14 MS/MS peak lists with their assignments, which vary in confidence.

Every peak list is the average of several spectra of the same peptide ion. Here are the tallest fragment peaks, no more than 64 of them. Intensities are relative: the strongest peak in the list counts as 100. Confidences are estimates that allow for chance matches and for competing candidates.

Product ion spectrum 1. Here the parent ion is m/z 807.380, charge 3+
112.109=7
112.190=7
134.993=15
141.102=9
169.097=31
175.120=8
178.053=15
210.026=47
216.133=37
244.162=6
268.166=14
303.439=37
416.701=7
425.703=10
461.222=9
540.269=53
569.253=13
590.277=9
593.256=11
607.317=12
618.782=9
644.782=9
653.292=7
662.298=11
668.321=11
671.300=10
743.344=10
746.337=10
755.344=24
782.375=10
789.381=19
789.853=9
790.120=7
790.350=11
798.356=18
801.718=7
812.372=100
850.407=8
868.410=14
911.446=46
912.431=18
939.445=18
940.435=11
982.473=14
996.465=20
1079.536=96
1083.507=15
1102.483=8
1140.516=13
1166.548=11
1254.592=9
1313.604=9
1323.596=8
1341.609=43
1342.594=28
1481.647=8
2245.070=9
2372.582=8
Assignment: RVYSTSSSAGSGGGSPAVGSVC[Carbamidomethyl]YAR
Reliability: 99%
Could also be: -
Molecular formula: C99H158N32O37S; Matched intensity: 68%
Ions assigned: 175.120 = y1, 569.253 = y4, 668.321 = y5, 755.344 = y6, 812.372 = y7, 911.446 = y8, 982.473 = y9, 1079.536 = y10, 540.269 = y10 2+, 1166.548 = y11, 1481.647 = y16, 607.317 = b5, 868.410 = b8, 939.445 = b9, 996.465 = b10, 1083.507 = b11, 1140.516 = b12, 1254.592 = b14, 1341.609 = b15, 671.300 = b15 2+, 590.277 = b5-NH3, 850.407 = b8-H2O, 425.703 = b8-H2O 2+, 461.222 = b9-H2O 2+, 618.782 = b14-H2O 2+, 1323.596 = b15-H2O, 662.298 = b15-H2O 2+, 746.337 = b17-H2O 2+, 1313.604 = a15, 801.718 = precursor-NH3 3+, 141.102 = PA-CO internal, 169.097 = PA internal, 268.166 = PAV internal, 940.435 = b9 isotope, 1342.594 = b15 isotope

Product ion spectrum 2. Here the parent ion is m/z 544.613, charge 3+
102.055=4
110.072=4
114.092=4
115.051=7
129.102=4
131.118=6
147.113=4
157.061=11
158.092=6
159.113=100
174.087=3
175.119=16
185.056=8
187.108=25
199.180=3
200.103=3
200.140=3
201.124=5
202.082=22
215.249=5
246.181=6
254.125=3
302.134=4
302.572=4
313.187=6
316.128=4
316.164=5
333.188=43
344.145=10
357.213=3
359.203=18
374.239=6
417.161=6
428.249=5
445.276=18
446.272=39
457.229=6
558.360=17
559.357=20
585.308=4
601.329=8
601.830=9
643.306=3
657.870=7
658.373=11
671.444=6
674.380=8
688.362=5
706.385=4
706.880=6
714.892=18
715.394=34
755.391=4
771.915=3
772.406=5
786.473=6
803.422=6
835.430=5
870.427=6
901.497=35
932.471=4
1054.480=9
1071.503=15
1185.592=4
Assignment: SN[Deamidated]N[Deamidated]IRIEEDLLGTR
Reliability: 99%
Could also be: -
Molecular formula: C67H114N20O27; Matched intensity: 36%
Ions assigned: 175.119 = y1, 333.188 = y3, 446.272 = y4, 559.357 = y5, 674.380 = y6, 803.422 = y7, 932.471 = y8, 601.329 = y10 2+, 657.870 = y11 2+, 715.394 = y12 2+, 158.092 = y1-NH3, 316.164 = y3-NH3, 706.385 = y12-H2O 2+, 706.880 = y12-NH3 2+, 185.056 = b2-H2O, 344.145 = N[Deamidated]N[Deamidated]I internal, 102.055 = Imm-E, 601.830 = y10 2+ isotope, 658.373 = y11 2+ isotope

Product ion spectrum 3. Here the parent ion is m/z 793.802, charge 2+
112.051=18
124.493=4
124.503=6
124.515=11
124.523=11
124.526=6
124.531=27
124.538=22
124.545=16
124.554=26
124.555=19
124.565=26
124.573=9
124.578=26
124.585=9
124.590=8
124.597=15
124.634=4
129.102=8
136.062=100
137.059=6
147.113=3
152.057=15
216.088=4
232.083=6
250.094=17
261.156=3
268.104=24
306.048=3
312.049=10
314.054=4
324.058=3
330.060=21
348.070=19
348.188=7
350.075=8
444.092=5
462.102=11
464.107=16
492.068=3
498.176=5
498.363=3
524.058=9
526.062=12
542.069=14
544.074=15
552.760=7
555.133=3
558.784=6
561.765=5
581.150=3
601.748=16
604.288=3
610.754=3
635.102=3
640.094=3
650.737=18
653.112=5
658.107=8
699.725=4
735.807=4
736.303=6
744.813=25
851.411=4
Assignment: S[Phospho]DDNSHSSDTISNK
Reliability: 60%
Could also be: SDDNS[Phospho]HSSDTISNK (confidence 20%)
Ions assigned (first sequence): 147.113 = y1, 261.156 = y2, 348.188 = y3, 851.411 = y8, 129.102 = y1-H2O, 744.813 = precursor-H3PO4 2+

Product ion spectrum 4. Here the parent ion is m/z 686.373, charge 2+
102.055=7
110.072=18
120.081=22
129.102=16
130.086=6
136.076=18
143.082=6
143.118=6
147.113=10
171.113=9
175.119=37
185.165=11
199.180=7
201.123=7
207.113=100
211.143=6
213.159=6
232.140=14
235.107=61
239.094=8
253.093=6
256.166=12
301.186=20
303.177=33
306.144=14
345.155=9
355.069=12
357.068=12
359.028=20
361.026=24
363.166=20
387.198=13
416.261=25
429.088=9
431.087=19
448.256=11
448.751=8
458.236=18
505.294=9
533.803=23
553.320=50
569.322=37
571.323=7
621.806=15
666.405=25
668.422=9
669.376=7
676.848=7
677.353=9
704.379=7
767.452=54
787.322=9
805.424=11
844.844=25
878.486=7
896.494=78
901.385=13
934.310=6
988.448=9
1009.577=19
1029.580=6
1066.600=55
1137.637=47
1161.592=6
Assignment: SFAGLETLHIAGR
Reliability: 99%
Could also be: -
Molecular formula: C61H98N18O18; Matched intensity: 66%
Ions assigned: 175.119 = y1, 232.140 = y2, 303.177 = y3, 416.261 = y4, 553.320 = y5, 666.405 = y6, 767.452 = y7, 896.494 = y8, 448.751 = y8 2+, 1009.577 = y9, 505.294 = y9 2+, 1066.600 = y10, 533.803 = y10 2+, 1137.637 = y11, 569.322 = y11 2+, 235.107 = b2, 306.144 = b3, 363.166 = b4, 878.486 = y8-H2O, 345.155 = b4-H2O, 458.236 = b5-H2O, 207.113 = a2, 143.118 = GL-CO internal, 171.113 = GL internal, 102.055 = Imm-E, 110.072 = Imm-H, 120.081 = Imm-F

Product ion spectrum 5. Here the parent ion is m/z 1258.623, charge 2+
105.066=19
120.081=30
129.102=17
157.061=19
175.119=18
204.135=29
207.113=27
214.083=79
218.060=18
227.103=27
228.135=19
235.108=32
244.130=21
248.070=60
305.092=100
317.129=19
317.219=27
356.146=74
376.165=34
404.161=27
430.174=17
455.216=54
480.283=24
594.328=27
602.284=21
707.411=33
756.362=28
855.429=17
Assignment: SC[Carbamidomethyl]GVSFLDAPEEVFATVLNYLGK
Reliability: 90%
Could also be: -
Molecular formula: C114H174N26O36S; Matched intensity: 65%
Ions assigned: 204.135 = y2, 317.219 = y3, 480.283 = y4, 594.328 = y5, 707.411 = y6, 248.070 = b2, 305.092 = b3, 404.161 = b4, 129.102 = y1-H2O, 376.165 = a4, 244.130 = GVS internal, 317.129 = C[Carbamidomethyl]GV internal, 356.146 = PEE internal, 455.216 = PEEV internal, 602.284 = PEEVF internal, 120.081 = Imm-F

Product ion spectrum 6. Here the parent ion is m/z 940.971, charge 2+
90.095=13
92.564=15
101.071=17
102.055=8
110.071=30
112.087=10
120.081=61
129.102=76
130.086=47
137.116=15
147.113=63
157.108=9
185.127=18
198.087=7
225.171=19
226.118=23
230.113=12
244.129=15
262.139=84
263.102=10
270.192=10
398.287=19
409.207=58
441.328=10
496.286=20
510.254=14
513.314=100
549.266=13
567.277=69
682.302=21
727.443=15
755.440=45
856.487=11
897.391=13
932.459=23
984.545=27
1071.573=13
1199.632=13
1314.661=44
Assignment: RLKDLETQSQDGTFDK
Reliability: 99%
Could also be: -
Molecular formula: C79H129N23O30; Matched intensity: 85%
Ions assigned: 147.113 = y1, 262.139 = y2, 409.207 = y3, 510.254 = y4, 567.277 = y5, 682.302 = y6, 897.391 = y8, 270.192 = b2, 398.287 = b3, 513.314 = b4, 755.440 = b6, 856.487 = b7, 984.545 = b8, 1071.573 = b9, 1199.632 = b10, 1314.661 = b11, 129.102 = y1-H2O, 130.086 = y1-NH3, 244.129 = y2-H2O, 549.266 = y5-H2O, 496.286 = b4-NH3, 727.443 = a6, 932.459 = precursor-NH3 2+, 230.113 = TQ internal, 263.102 = FD internal, 101.071 = Imm-Q, 102.055 = Imm-E, 112.087 = Imm-R-NH3, 120.081 = Imm-F

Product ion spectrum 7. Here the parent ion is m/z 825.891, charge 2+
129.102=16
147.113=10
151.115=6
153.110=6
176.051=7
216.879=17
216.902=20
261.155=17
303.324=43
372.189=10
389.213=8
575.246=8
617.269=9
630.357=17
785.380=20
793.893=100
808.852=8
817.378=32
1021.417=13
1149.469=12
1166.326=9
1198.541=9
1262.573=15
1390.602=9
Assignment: RM[Oxidation]TPDSTTDQLQNK
Reliability: 90%
Could also be: -
Molecular formula: C65H111N21O27S; Matched intensity: 65%
Ions assigned: 147.113 = y1, 261.155 = y2, 389.213 = y3, 630.357 = y5, 617.269 = b5, 1021.417 = b9, 1149.469 = b10, 575.246 = b10 2+, 1262.573 = b11, 1390.602 = b12, 129.102 = y1-H2O, 372.189 = y3-NH3, 793.893 = precursor-CH4SO 2+, 817.378 = precursor-NH3 2+

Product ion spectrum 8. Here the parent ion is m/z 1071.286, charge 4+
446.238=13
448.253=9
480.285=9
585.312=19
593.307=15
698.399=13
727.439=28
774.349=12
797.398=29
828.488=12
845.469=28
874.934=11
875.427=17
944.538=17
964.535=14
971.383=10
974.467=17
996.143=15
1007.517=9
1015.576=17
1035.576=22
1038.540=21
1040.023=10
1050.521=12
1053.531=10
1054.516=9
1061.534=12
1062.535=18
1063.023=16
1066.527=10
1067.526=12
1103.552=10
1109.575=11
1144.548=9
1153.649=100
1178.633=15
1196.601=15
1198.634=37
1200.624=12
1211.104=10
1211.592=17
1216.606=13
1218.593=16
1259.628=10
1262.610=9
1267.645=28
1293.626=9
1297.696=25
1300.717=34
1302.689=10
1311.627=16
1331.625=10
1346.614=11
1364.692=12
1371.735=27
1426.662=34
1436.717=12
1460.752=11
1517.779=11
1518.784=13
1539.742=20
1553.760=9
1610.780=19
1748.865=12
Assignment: SLGYSKPQTQGDYAIAQHFLTNLPTDAGEYAVFLHATTR
Reliability: 90%
Could also be: -
Molecular formula: C193H289N51O60; Matched intensity: 24%
Ions assigned: 448.253 = y4, 585.312 = y5, 698.399 = y6, 845.469 = y7, 944.538 = y8, 1015.576 = y9, 1178.633 = y10, 1364.692 = y12, 1748.865 = y16, 874.934 = y16 2+, 1007.517 = y27 3+, 1262.610 = b12, 1103.552 = b20 2+, 1211.104 = b22 2+, 1267.645 = b23 2+, 875.427 = y16 2+ isotope, 1211.592 = b22 2+ isotope

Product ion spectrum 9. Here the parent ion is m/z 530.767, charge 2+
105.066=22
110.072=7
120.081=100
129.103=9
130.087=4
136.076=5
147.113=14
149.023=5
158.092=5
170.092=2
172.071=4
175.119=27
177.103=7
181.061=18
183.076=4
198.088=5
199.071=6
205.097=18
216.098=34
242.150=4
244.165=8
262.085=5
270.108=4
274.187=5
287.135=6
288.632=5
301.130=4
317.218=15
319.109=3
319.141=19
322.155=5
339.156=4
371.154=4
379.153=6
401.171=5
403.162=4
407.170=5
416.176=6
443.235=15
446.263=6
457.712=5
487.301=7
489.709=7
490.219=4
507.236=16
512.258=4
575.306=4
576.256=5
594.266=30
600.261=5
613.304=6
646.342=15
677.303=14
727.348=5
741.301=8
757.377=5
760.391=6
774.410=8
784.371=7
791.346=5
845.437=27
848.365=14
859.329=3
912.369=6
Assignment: SQAQAEEAVK
Reliability: 99%
Could also be: -
Molecular formula: C43H73N13O18; Matched intensity: 24%
Ions assigned: 147.113 = y1, 317.218 = y3, 446.263 = y4, 575.306 = y5, 646.342 = y6, 845.437 = y8, 216.098 = b2, 287.135 = b3, 129.103 = y1-H2O, 130.087 = y1-NH3, 757.377 = y7-NH3, 198.088 = b2-H2O, 199.071 = b2-NH3, 270.108 = b3-NH3, 401.171 = AEEA internal

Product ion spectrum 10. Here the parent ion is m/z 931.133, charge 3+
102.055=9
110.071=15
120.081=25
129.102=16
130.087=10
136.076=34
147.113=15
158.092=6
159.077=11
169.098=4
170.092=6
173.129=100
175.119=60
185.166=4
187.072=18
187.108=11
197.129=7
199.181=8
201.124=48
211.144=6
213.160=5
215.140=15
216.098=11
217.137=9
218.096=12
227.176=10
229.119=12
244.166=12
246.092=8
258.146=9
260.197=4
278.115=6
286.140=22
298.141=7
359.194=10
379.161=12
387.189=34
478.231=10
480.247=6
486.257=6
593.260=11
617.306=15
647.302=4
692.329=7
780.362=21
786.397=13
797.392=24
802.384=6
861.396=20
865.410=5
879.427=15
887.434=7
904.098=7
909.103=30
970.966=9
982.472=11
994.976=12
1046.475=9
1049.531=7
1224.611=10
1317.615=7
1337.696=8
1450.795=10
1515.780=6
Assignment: SIDAVVDVTN[Deamidated]YVLLELGQPM[Oxidation]HAFDK
Reliability: 90%
Could also be: -
Molecular formula: C125H195N29O41S; Matched intensity: 50%
Ions assigned: 147.113 = y1, 480.247 = y4, 617.306 = y5, 861.396 = y7, 1046.475 = y9, 201.124 = b2, 387.189 = b4, 486.257 = b5, 129.102 = y1-H2O, 130.087 = y1-NH3, 797.392 = y7-CH4SO, 982.472 = y9-CH4SO, 1224.611 = y11-CH4SO, 1337.696 = y12-CH4SO, 298.141 = b3-H2O, 173.129 = a2, 359.194 = a4, 286.140 = DAV internal, 102.055 = Imm-E, 110.071 = Imm-H, 120.081 = Imm-F, 136.076 = Imm-Y

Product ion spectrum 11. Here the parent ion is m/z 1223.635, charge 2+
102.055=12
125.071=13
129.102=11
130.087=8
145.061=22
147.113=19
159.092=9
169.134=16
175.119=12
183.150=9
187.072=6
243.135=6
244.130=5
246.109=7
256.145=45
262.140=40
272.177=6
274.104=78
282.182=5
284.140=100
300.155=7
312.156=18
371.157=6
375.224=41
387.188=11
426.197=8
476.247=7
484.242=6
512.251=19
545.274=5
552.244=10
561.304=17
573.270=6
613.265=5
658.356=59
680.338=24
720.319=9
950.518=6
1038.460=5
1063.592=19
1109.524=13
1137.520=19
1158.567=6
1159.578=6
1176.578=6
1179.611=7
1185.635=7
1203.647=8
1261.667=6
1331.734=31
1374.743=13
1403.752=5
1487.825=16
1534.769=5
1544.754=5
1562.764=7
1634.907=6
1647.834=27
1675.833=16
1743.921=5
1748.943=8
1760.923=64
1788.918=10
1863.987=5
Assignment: SGELPVDNFGVPLAGSLIPWIDK, carrying a sodium ion in place of a proton (+21.982 Da) at an undetermined site
Reliability: 99%
Could also be: -
Ions assigned: 147.113 = y1, 262.140 = y2, 375.224 = y3, 561.304 = y4, 658.356 = y5, 145.061 = b2, 274.104 = b3, 387.188 = b4, 484.242 = b5, 720.319 = b7, 1038.460 = b10, 1137.520 = b11, 1675.833 = b17, 1788.918 = b18, 129.102 = y1-H2O, 130.087 = y1-NH3, 244.130 = y2-H2O, 246.109 = a3, 1109.524 = a11, 1647.834 = a17, 1760.923 = a18, 282.182 = PLA internal, 300.155 = GEL internal, 512.251 = PWID internal, 102.055 = Imm-E, 159.092 = Imm-W

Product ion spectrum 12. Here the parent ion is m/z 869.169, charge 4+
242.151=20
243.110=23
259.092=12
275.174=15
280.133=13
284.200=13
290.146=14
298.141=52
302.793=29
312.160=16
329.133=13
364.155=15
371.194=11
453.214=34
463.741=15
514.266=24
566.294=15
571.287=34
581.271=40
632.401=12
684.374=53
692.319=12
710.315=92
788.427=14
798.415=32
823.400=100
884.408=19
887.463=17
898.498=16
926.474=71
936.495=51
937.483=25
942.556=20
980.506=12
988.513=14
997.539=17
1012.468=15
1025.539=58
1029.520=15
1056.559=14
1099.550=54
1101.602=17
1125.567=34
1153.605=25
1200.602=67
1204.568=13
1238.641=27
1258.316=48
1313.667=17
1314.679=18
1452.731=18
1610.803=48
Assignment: RIEDGINQVQ[Deamidated]C[Carbamidomethyl]SVAEYPEAITYLLEQYDR
Reliability: 95%
Could also be: -
Molecular formula: C151H233N39O53S; Matched intensity: 66%
Ions assigned: 290.146 = y2, 453.214 = y3, 581.271 = y4, 710.315 = y5, 823.400 = y6, 936.495 = y7, 1099.550 = y8, 1200.602 = y9, 1313.667 = y10, 1610.803 = y13, 514.266 = b4, 571.287 = b5, 684.374 = b6, 798.415 = b7, 926.474 = b8, 463.741 = b8 2+, 1025.539 = b9, 997.539 = a9, 243.110 = NQ internal, 280.133 = PEA-H2O internal, 298.141 = PEA internal, 364.155 = AEY internal, 371.194 = LEQ internal, 937.483 = y7 isotope, 1314.679 = y10 isotope

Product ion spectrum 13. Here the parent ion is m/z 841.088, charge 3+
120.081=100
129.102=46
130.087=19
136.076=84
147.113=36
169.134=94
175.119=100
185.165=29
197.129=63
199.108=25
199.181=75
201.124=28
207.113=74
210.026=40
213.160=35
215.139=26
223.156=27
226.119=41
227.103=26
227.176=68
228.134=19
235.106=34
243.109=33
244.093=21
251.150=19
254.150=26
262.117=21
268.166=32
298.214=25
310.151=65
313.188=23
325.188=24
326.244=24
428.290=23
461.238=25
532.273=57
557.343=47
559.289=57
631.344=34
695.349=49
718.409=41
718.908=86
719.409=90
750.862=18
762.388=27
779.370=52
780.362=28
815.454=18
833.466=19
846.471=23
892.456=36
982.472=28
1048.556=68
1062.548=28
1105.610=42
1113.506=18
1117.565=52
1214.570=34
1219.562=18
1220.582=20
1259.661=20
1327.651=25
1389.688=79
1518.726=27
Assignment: SFPVAGTLMVEPTESESKVELDR
Reliability: 90%
Could also be: -
Molecular formula: C109H177N27O39S; Matched intensity: 29%
Ions assigned: 175.119 = y1, 532.273 = y4, 631.344 = y5, 846.471 = y7, 1062.548 = y9, 1389.688 = y12, 695.349 = y12 2+, 1518.726 = y13, 235.106 = b2, 559.289 = b6, 750.862 = y13-H2O 2+, 207.113 = a2, 228.134 = VAG internal, 268.166 = PVA internal, 325.188 = PVAG internal, 120.081 = Imm-F

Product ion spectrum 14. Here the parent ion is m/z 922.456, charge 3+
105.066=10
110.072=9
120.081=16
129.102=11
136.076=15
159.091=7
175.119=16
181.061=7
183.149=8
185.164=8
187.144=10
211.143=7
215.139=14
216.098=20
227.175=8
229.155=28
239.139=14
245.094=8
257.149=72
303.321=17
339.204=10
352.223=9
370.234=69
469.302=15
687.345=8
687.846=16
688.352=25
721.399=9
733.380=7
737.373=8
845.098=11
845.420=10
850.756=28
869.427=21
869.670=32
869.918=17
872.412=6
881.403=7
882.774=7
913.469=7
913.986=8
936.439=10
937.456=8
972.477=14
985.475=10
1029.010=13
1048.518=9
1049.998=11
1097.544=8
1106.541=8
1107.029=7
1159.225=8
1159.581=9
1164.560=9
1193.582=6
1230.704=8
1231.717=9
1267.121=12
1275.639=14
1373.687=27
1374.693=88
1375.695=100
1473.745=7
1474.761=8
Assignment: SQPGALIENEEQALAQTLEM[Oxidation]VQHGR
Reliability: 90%
Could also be: -
Molecular formula: C115H189N35O42S; Matched intensity: 13%
Ions assigned: 175.119 = y1, 872.412 = y7, 1049.998 = y18 2+, 1106.541 = y19 2+, 1275.639 = y23 2+, 850.756 = y23 3+, 216.098 = b2, 1097.544 = y19-H2O 2+, 1267.121 = y23-NH3 2+, 110.072 = Imm-H, 1107.029 = y19 2+ isotope

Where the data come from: The sample is from Escherichia coli. Fragmentation by HCD.